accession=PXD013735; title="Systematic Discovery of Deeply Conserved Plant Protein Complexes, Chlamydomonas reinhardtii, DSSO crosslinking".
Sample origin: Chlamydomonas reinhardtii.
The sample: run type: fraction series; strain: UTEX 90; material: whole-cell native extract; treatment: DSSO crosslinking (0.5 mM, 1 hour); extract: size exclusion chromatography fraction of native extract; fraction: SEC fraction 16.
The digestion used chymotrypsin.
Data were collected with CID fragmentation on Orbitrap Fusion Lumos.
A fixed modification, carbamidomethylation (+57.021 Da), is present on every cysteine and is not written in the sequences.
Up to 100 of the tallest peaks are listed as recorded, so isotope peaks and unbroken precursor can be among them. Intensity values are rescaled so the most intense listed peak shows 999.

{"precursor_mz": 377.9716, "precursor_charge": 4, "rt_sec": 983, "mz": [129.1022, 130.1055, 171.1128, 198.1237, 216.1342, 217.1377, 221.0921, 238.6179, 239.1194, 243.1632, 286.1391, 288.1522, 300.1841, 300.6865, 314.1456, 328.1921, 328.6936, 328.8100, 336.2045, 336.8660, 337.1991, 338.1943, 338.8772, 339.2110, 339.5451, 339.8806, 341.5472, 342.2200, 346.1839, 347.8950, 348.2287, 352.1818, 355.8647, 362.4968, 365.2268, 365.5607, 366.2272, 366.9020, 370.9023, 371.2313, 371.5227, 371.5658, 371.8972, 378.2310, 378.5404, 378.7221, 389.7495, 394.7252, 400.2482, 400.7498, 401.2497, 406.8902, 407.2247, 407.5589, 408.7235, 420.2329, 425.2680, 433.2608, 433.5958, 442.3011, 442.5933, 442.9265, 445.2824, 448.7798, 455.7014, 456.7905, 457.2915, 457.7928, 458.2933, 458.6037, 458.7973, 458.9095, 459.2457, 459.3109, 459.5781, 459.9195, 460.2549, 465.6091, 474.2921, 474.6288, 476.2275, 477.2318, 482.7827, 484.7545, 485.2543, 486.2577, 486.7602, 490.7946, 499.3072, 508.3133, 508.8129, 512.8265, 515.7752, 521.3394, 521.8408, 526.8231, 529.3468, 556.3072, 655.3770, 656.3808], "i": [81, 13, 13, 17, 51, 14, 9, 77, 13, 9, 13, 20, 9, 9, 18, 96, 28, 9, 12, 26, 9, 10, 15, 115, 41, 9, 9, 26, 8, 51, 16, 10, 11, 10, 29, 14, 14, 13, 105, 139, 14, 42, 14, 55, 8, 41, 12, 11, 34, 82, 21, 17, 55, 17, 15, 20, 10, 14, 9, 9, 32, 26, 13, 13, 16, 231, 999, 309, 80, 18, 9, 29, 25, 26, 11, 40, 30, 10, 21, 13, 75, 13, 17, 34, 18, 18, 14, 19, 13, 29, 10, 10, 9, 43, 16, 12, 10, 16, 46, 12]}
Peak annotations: 425.27 y3, 420.23 y7^2+, 484.75 y8^2+, 216.13 b2, 442.30 b4, 198.12 b2-H2O, 217.14 b2 isotope, 485.25 y8^2+ isotope
Assignment: SKLLVEGSNRRIH, 70%
Observed mass: 1507.857 Da